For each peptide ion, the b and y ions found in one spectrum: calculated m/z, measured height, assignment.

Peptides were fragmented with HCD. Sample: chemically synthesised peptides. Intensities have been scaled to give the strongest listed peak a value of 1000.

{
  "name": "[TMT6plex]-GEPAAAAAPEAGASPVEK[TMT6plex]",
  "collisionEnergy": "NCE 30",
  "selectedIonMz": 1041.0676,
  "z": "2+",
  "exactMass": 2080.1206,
  "peaks": [[287.192, 50, "b1"], [376.276, 300, "y1"], [416.234, 610, "b2"], [505.318, 180, "y2"], [584.324, 170, "b4"], [604.387, 10, "y3"], [607.335, 20, "y10^2"], [655.361, 330, "b5"], [701.440, 530, "y4"], [726.398, 370, "b6"], [788.472, 230, "y5"], [797.435, 550, "b7"], [833.454, 50, "y16^2"], [859.509, 70, "y6"], [868.473, 920, "b8"], [916.530, 200, "y7"], [987.567, 210, "y8"], [1094.568, 120, "b10"], [1116.610, 40, "y9"], [1165.605, 90, "b11"], [1213.663, 1000, "y10"], [1222.627, 50, "b12"], [1284.700, 300, "y11"], [1293.664, 110, "b13"], [1355.737, 210, "y12"], [1380.696, 160, "b14"], [1426.774, 170, "y13"], [1497.811, 90, "y14"], [1568.848, 20, "y15"], [1576.817, 40, "b16"], [1665.901, 210, "y16"], [1705.859, 60, "b17"]]
}

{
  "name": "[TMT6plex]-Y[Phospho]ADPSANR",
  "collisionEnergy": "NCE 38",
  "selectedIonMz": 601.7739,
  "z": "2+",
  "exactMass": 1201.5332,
  "peaks": [[175.119, 140, "y1"], [289.162, 20, "y2"], [360.199, 20, "y3"], [447.231, 10, "y4"], [473.200, 60, "b1"], [544.284, 1000, "y5"], [659.264, 900, "b3"], [843.349, 20, "b5"], [1028.429, 30, "b7"]]
}

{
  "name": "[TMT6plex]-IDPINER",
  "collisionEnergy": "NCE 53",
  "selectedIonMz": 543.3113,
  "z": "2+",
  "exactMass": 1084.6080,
  "peaks": [[175.119, 820, "y1"], [304.162, 130, "y2"], [343.254, 300, "b1"], [418.204, 70, "y3"], [458.281, 1000, "b2"], [531.289, 30, "y4"], [555.334, 170, "b3"], [628.341, 600, "y5"], [668.418, 30, "b4"]]
}

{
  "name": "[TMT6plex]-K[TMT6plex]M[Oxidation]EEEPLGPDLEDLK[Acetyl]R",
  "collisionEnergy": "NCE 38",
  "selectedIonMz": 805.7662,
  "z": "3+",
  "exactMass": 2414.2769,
  "peaks": [[175.119, 780, "y1"], [294.218, 130, "b1^2"], [345.224, 70, "y2"], [367.735, 20, "b2^2"], [432.257, 90, "b3^2"], [458.309, 1000, "y3"], [496.778, 210, "b4^2"], [514.275, 110, "y8^2"], [542.785, 40, "y9^2"], [561.299, 400, "b5^2"], [573.336, 330, "y4"], [587.428, 140, "b1"], [609.826, 210, "b6^2"], [647.854, 50, "y11^2"], [666.368, 110, "b7^2"], [694.878, 100, "b8^2"], [702.378, 190, "y5"], [800.918, 60, "b10^2"], [815.462, 540, "y6"], [857.460, 10, "b11^2"], [863.506, 10, "b3"], [930.489, 150, "y7"], [979.495, 50, "b13^2"], [992.549, 30, "b4"], [1027.542, 280, "y8"], [1084.563, 500, "y9"], [1121.090, 30, "b15^2"], [1121.591, 110, "b5"], [1197.647, 110, "y10"], [1294.700, 230, "y11"], [1423.743, 20, "y12"]]
}

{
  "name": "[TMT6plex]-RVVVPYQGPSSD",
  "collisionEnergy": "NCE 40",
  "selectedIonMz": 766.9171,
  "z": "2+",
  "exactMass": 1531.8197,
  "peaks": [[134.045, 120, "y1"], [221.077, 430, "y2"], [308.109, 240, "y3"], [386.271, 180, "b1"], [405.162, 600, "y4"], [462.183, 420, "y5"], [472.300, 450, "b6^2"], [485.340, 650, "b2"], [536.329, 1000, "b7^2"], [564.840, 800, "b8^2"], [584.408, 380, "b3"], [613.366, 110, "b9^2"], [656.882, 60, "b10^2"], [683.477, 630, "b4"], [850.358, 110, "y8"], [943.593, 670, "b6"], [1071.651, 460, "b7"], [1128.673, 410, "b8"]]
}

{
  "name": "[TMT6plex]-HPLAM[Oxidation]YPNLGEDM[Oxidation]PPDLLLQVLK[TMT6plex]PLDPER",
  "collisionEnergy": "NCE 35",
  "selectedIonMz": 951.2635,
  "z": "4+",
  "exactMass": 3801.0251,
  "peaks": [[175.119, 140, "y1"], [289.187, 40, "b3^2"], [324.705, 200, "b4^2"], [367.229, 380, "b1"], [398.223, 420, "b5^2"], [401.214, 1000, "y3"], [464.282, 20, "b2"], [479.755, 150, "b6^2"], [516.241, 20, "y4"], [528.281, 20, "b7^2"], [542.322, 20, "y7^2"], [577.366, 130, "b3"], [585.302, 130, "b8^2"], [598.864, 20, "y8^2"], [641.844, 70, "b9^2"], [648.403, 200, "b4"], [670.355, 20, "b10^2"], [691.415, 130, "y16^3"], [712.427, 30, "y10^2"], [726.378, 270, "y6"], [734.876, 10, "b11^2"], [768.969, 40, "y11^2"], [792.390, 60, "b12^2"], [795.438, 230, "b5"], [825.511, 40, "y12^2"], [882.053, 60, "y13^2"], [916.500, 20, "y22^3"], [939.567, 30, "y14^2"], [958.502, 290, "b6"], [988.093, 130, "y15^2"], [1036.620, 350, "y16^2"], [1083.636, 60, "y7"], [1110.137, 30, "y17^2"], [1167.651, 30, "y18^2"], [1169.598, 70, "b8"], [1196.720, 70, "y8"], [1232.172, 10, "y19^2"], [1260.683, 30, "y20^2"], [1282.682, 20, "b9"], [1295.788, 50, "y9"], [1317.225, 10, "y21^2"], [1423.847, 50, "y10"], [1536.931, 40, "y11"], [1650.015, 10, "y12"]]
}

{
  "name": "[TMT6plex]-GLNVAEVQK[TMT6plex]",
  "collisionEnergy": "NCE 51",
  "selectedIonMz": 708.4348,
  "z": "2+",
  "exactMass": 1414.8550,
  "peaks": [[287.192, 720, "b1"], [376.276, 170, "y1"], [400.276, 410, "b2"], [504.334, 90, "y2"], [514.319, 1000, "b3"], [603.403, 40, "y3"], [613.387, 320, "b4"], [684.424, 200, "b5"], [732.445, 20, "y4"], [803.482, 20, "y5"], [813.467, 100, "b6"]]
}

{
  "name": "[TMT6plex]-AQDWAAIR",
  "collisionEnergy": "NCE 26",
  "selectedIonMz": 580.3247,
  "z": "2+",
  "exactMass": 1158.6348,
  "peaks": [[175.119, 490, "y1"], [288.203, 20, "y2"], [301.207, 120, "b1"], [359.240, 20, "y3"], [366.195, 30, "y6^2"], [429.266, 40, "b2"], [430.277, 40, "y4"], [544.293, 1000, "b3"], [616.357, 620, "y5"], [730.372, 30, "b4"], [731.383, 90, "y6"], [801.409, 80, "b5"], [859.442, 30, "y7"], [872.446, 140, "b6"], [985.530, 60, "b7"]]
}

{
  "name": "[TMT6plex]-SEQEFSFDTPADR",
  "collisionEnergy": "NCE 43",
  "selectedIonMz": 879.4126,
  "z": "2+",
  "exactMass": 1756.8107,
  "peaks": [[175.119, 1000, "y1"], [290.146, 70, "y2"], [317.202, 250, "b1"], [361.183, 30, "y3"], [446.245, 360, "b2"], [458.236, 300, "y4"], [559.283, 630, "y5"], [574.303, 290, "b3"], [674.310, 20, "y6"], [703.346, 410, "b4"], [821.379, 20, "y7"], [850.414, 130, "b5"], [908.411, 30, "y8"], [937.446, 90, "b6"], [1055.479, 30, "y9"], [1084.515, 20, "b7"], [1184.522, 20, "y10"], [1199.542, 100, "b8"], [1312.580, 10, "y11"]]
}